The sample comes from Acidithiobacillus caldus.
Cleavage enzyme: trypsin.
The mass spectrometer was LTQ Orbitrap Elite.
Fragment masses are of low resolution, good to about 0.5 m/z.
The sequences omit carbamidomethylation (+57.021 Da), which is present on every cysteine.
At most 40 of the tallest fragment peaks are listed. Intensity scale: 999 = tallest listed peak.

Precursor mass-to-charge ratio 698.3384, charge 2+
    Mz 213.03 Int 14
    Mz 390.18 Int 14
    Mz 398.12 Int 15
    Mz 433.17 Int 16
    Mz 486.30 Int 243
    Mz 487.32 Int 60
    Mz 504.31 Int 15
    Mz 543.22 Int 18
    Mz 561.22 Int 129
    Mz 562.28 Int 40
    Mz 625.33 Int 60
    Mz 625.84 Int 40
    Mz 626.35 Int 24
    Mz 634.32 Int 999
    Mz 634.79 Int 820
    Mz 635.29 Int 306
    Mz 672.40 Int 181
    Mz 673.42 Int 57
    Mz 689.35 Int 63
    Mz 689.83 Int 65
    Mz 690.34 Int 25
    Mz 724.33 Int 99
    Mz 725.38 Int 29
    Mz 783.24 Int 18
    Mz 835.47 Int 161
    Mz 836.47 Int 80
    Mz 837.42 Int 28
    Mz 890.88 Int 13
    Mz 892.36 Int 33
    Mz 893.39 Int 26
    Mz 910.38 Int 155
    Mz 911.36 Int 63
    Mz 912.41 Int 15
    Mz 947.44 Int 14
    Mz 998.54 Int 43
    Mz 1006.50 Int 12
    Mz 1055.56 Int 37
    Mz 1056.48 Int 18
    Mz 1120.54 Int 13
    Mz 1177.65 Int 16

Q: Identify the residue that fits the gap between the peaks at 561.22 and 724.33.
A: The step is 163.11; tyrosine (Y) has residue mass 163.06 and matches it.

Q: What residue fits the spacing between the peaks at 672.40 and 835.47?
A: gap=163.07; residue=tyrosine (Y); residue mass=163.06

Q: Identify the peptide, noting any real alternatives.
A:
- GAPDGYYWPITR [99%]

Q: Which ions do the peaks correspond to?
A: 486.30: y(4), 487.32: y(4) iso1, 543.22: b(6)-H2O, 561.22: b(6), 562.28: b(6) iso1, 625.33: y(10)-H2O(2+), 634.32: y(10)(2+), 672.40: y(5), 673.42: y(5) iso1, 689.35: prec-H2O(2+), 724.33: b(7), 725.38: b(7) iso1, 835.47: y(6), 836.47: y(6) iso1, 892.36: b(8)-H2O, 910.38: b(8), 911.36: b(8) iso1, 998.54: y(7), 1055.56: y(8), 1056.48: y(8) iso1, 1120.54: b(10)

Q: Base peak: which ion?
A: The m/z 634.32 peak is y(10)(2+), meaning the last 10 residues (PDGYYWPITR), charge 2+.

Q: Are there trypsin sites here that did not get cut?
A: No.